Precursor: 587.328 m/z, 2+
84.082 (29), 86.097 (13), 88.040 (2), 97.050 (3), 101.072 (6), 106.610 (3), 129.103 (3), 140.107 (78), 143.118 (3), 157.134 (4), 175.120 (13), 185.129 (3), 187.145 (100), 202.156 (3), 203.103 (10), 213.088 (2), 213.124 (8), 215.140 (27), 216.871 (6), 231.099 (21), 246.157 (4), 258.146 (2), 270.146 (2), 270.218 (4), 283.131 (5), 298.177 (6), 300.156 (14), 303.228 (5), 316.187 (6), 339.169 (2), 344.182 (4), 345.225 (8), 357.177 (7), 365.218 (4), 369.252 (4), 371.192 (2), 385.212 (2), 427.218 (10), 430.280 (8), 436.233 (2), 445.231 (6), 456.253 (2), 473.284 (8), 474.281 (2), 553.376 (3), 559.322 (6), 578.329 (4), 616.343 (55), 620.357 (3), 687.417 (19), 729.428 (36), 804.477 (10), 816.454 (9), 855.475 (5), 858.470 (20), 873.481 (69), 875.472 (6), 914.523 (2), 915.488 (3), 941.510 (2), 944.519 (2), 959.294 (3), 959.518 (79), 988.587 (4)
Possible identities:
1. TITELGEK[Propionyl]AR 90%
PTMs: propionylation on K8; Calculated monoisotopic mass: 1172.6401 Da; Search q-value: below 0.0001; From protein: Dihydrolipoyllysine-residue succinyltransferase component of 2-oxoglutarate dehydrogenase complex, mitochondrial (DLST, P36957); Position in protein: 346-355; Residues the ladder does not order: T1-I2
Assignments: 86.097: imm(L/I) | 175.120: y1 | 187.145: a2 | 203.103: internal TE-CO | 213.088: internal TE-H2O | 215.140: b2 | 231.099: internal TE | 246.157: y2 | 298.177: b3-H2O | 300.156: internal ELG | 316.187: b3 | 344.182: internal ITE | 365.218: y6++ | 371.192: internal GEK[Propionyl] | 385.212: internal EK[Propionyl]A | 427.218: b4-H2O | 430.280: y3 | 445.231: b4 | 559.322: y4 | 578.329: precursor-H2O++ | 616.343: y5 | 729.428: y6 | 858.470: y7 | 941.510: y8-H2O | 959.518: y8

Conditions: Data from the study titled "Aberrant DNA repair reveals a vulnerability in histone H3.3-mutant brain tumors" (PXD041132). The material is from Homo sapiens. Recorded for this sample: strain: U2OS; material: cells (histone gel bands from total extract). Peptides were produced with trypsin as the protease. Instrument and fragmentation method: Q Exactive HF, HCD.